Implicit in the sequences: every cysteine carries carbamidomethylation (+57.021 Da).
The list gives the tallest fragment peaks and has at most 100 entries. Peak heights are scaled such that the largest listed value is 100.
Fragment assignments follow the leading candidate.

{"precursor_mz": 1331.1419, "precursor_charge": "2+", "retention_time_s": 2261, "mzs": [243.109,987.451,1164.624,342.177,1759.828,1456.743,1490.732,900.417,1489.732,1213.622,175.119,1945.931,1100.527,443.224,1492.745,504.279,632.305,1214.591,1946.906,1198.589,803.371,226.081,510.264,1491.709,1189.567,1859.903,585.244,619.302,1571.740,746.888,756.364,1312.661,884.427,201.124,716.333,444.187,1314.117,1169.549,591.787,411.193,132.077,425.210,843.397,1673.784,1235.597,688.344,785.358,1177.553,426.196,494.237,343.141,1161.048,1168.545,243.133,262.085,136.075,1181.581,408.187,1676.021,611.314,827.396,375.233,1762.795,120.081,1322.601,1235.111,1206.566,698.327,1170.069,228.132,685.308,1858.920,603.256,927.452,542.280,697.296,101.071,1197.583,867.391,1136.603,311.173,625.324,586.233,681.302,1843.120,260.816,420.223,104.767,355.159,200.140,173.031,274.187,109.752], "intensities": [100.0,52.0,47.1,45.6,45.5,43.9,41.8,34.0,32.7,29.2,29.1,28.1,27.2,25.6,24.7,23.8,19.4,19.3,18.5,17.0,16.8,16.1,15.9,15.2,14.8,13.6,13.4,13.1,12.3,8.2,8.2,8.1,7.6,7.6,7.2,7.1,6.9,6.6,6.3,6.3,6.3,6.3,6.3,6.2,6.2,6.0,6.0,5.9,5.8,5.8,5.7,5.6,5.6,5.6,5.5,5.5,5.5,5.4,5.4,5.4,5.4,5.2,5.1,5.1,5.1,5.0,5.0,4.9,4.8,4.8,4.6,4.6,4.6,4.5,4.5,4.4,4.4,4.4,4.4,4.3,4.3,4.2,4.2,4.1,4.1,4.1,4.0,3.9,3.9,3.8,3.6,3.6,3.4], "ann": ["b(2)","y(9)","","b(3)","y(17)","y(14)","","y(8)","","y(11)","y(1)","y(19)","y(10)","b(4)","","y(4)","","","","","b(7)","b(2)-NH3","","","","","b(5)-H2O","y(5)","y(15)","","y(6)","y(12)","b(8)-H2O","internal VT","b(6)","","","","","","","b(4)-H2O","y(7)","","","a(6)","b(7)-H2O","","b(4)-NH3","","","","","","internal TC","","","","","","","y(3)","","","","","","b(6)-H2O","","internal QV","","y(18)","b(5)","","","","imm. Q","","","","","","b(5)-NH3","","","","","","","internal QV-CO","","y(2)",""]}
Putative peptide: NQVTCLSVSTDGSVLLSGSHDETVR
Confidence: confident
Monoisotopic mass: 2660.2712 Da
Explained intensity: 57%
Bonds covered: 21 of 24
Taxon: Homo sapiens
Neutral mass: 2660.269 Da

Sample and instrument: The biological material was derived from Homo sapiens. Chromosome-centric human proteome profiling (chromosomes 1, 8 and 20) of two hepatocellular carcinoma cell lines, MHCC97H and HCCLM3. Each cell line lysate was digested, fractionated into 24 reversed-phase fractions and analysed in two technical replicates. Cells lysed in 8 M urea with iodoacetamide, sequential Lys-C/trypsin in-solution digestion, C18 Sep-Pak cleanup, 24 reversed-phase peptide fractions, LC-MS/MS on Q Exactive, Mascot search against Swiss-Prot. Experimental condition: run type: fraction series; strain: MHCC97H; material: cells; health: hepatocellular carcinoma; method: Q Exactive, data-dependent LC-MS/MS. Precursor fragmentation: HCD.